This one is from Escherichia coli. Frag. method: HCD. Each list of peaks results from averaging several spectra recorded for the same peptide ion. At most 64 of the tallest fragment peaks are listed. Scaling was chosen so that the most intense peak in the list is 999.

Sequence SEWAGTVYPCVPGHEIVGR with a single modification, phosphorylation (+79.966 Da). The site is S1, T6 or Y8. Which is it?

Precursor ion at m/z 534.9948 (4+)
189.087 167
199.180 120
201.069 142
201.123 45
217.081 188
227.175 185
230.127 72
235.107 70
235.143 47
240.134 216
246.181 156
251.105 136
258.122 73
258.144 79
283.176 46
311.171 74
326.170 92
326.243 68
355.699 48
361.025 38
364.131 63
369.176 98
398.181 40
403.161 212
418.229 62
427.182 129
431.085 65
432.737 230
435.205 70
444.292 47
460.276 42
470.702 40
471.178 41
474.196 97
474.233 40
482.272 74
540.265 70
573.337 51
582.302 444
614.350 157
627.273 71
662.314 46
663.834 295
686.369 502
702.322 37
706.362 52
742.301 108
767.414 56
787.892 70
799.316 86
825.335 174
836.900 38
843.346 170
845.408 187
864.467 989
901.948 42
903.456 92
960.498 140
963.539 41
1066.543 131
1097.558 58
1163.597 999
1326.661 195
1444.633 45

The modification is on T6: SEWAGT[Phospho]VYPCVPGHEIVGR. Checked against y(12) 2+ at 663.834 and y(12) at 1326.661: T6 fits, no fit for Y8. The signal assigned to b(2) at 217.081, b(3) at 403.161 and b(4) at 474.196 is compatible with T6 and not with S1.

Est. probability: 0.98
Fragment ions:
| m/z | ion |
|---|---|
| 189.087 | a(2) |
| 201.069 | int(PC) |
| 217.081 | b(2) |
| 230.127 | int(WA-CO) |
| 258.122 | int(WA) |
| 355.699 | y(6) 2+ |
| 364.131 | int(YPC) |
| 403.161 | b(3) |
| 432.737 | y(8) 2+ |
| 444.292 | y(4) |
| 474.196 | b(4) |
| 482.272 | y(9) 2+ |
| 573.337 | y(5) |
| 582.302 | y(11) 2+ |
| 663.834 | y(12) 2+ |
| 767.414 | y(7) |
| 864.467 | y(8) |
| 963.539 | y(9) |
| 1066.543 | y(10) |
| 1163.597 | y(11) |
| 1326.661 | y(12) |